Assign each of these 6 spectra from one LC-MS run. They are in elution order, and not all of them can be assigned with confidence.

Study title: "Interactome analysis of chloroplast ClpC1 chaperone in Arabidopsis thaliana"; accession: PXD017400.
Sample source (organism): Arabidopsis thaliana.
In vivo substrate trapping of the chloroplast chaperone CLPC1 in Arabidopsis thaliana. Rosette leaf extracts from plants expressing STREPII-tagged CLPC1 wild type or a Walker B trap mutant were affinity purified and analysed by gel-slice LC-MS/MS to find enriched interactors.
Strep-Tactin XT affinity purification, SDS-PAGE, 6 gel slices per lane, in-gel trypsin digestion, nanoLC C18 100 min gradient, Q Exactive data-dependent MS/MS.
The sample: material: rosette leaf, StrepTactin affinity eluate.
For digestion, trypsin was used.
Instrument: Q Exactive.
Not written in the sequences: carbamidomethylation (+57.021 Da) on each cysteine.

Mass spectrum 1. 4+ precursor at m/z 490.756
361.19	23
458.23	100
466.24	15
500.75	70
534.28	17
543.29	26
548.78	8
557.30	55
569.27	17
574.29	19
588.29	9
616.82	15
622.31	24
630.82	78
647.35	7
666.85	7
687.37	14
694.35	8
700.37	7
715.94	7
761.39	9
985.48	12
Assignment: FKDKESHQIFLEPEGR
Est. probability: 0.90
Explained intensity: 71% | Bond coverage: 5 of 15 | Order taken from the database: F1-Q8, P13-R16
Peak identities:
361.19	23	?
458.23	100	y4
466.24	15	int. SHQI
500.75	70	b8^2+
534.28	17	?
543.29	26	?
548.78	8	b9-NH3^2+
557.30	55	b9^2+
569.27	17	y5-H2O
574.29	19	?
588.29	9	?
616.82	15	?
622.31	24	b10-NH3^2+
630.82	78	b10^2+
647.35	7	?
666.85	7	?
687.37	14	b11^2+
694.35	8	?
700.37	7	y6
715.94	7	?
761.39	9	?
985.48	12	?

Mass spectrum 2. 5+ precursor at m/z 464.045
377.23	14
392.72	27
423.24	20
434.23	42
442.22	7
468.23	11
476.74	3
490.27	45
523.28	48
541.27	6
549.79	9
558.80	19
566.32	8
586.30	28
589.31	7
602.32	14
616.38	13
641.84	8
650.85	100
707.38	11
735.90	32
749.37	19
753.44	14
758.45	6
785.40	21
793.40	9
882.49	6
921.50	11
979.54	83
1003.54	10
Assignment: VSHVYYPGLPSHPEHELAKR
Est. probability: 0.99
Explained intensity: 81% | Bond coverage: 12 of 19 | Order taken from the database: V1-V4, E16-R20
Peak identities:
377.23	14	y6^2+
392.72	27	?
423.24	20	b4
434.23	42	y11^3+
442.22	7	?
468.23	11	?
476.74	3	?
490.27	45	y8^2+
523.28	48	y14^3+
541.27	6	?
549.79	9	y9-H2O^2+
558.80	19	y9^2+
566.32	8	?
586.30	28	b5
589.31	7	?
602.32	14	y10^2+
616.38	13	y5
641.84	8	y11-H2O^2+
650.85	100	y11^2+
707.38	11	y12^2+
735.90	32	y13^2+
749.37	19	b6
753.44	14	y6
758.45	6	?
785.40	21	?
793.40	9	?
882.49	6	y7
921.50	11	?
979.54	83	y8
1003.54	10	?

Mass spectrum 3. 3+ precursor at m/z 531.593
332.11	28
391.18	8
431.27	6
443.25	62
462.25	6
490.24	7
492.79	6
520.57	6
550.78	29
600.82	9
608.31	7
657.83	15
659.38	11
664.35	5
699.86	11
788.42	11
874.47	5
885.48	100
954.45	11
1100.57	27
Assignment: NYTDDVPEEVKQR
Est. probability: 0.90
Explained intensity: 53% | Bond coverage: 5 of 12 | Order taken from the database: N1-D5, E9-V10, K11-R13
Peak identities:
332.11	28	?
391.18	8	?
431.27	6	y3
443.25	62	y7^2+
462.25	6	?
490.24	7	?
492.79	6	y8^2+
520.57	6	?
550.78	29	?
600.82	9	?
608.31	7	?
657.83	15	?
659.38	11	y5
664.35	5	?
699.86	11	?
788.42	11	y6
874.47	5	?
885.48	100	y7
954.45	11	?
1100.57	27	?

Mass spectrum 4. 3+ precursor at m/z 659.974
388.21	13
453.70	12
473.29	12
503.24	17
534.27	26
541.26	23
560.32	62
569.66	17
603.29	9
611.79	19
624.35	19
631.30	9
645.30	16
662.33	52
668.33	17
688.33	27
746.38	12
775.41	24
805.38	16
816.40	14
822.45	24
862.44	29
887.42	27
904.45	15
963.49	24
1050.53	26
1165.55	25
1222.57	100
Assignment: VCIEKWFSDGHNTCPK
Est. probability: 0.80
Could also be: other (0.20)
Peak identities:
388.21	13	?
453.70	12	?
473.29	12	?
503.24	17	?
534.27	26	?
541.26	23	?
560.32	62	?
569.66	17	?
603.29	9	?
611.79	19	b10^2+
624.35	19	?
631.30	9	?
645.30	16	?
662.33	52	?
668.33	17	?
688.33	27	?
746.38	12	?
775.41	24	?
805.38	16	?
816.40	14	?
822.45	24	?
862.44	29	?
887.42	27	?
904.45	15	?
963.49	24	b7
1050.53	26	b8
1165.55	25	b9
1222.57	100	b10

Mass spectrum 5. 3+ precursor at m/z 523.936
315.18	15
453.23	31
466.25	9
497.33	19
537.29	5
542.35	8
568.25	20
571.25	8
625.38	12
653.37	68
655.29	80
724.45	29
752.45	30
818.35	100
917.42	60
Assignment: GRTPIQVYSDFMR
Est. probability: 0.99
Explained intensity: 90% | Bond coverage: 6 of 12 | Order taken from the database: G1-T3, P4-Q6, F11-R13
Peak identities:
315.18	15	b3
453.23	31	y3
466.25	9	?
497.33	19	?
537.29	5	?
542.35	8	?
568.25	20	y4
571.25	8	?
625.38	12	a6
653.37	68	b6
655.29	80	y5
724.45	29	a7
752.45	30	b7
818.35	100	y6
917.42	60	y7

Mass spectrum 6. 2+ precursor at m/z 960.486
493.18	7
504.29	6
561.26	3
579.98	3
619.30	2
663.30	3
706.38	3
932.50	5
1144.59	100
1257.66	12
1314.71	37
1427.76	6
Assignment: SFEELGLPDSLLDSLER
Est. probability: 0.90
Explained intensity: 95% | Bond coverage: 7 of 16 | Order taken from the database: S1-E4, P8-D9, S10-L12, S14-R17
Peak identities:
493.18	7	b4
504.29	6	y4
561.26	3	?
579.98	3	?
619.30	2	y5
663.30	3	b6
706.38	3	?
932.50	5	y8
1144.59	100	y10
1257.66	12	y11
1314.71	37	y12
1427.76	6	y13